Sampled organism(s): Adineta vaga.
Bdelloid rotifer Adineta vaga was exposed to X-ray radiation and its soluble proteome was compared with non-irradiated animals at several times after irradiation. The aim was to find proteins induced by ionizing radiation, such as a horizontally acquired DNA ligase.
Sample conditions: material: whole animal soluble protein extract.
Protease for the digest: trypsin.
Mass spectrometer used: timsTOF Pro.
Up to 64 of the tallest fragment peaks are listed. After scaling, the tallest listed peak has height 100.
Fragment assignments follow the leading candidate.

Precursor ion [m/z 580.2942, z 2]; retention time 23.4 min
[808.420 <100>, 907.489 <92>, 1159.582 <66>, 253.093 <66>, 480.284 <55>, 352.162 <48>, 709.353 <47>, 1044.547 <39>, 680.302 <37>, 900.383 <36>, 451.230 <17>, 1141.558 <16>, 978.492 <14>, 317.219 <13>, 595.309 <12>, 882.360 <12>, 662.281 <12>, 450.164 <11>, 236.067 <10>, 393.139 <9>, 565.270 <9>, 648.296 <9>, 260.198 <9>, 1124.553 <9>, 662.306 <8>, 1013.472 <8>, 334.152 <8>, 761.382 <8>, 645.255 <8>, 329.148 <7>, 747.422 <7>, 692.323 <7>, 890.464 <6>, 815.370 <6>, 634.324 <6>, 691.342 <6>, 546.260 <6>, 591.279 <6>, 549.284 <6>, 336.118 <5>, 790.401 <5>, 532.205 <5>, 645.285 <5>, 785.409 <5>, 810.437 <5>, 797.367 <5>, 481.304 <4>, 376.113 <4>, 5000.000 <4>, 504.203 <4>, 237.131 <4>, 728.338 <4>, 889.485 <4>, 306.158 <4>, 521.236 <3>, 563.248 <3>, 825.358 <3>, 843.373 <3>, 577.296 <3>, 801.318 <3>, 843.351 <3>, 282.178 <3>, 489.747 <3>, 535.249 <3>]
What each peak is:
y2 +LK 260.198
y3 +G 317.219
y4 +Y 480.284
y5 +D 595.309
y6 +N 709.353
y7 +V 808.420
y8 +V 907.489
y9 +H 1044.547
b2 +DH 253.093
b3 +V 352.162
b4 +V 451.230
b5 +N 565.270
b6 +D 680.302
b7 +Y 843.373
b8 +G 900.383
b9 +L 1013.472
y5-18 577.296
y6-18 691.342
y6-17 692.323
y7-18 790.401
y8-18 889.485
y8-17 890.464
b3-18 334.152
b6-18 662.281
b7-18 825.358
a7 815.370
precursor 1159.582
internal VND 329.148
internal DYG 336.118
internal NDY 393.139
internal NDYG 450.164
Peptide matches:
* DHVVNDYGLK - confident, 99%
PTMs: none; Chemical formula: C51H78N14O17; Matched intensity: 79%; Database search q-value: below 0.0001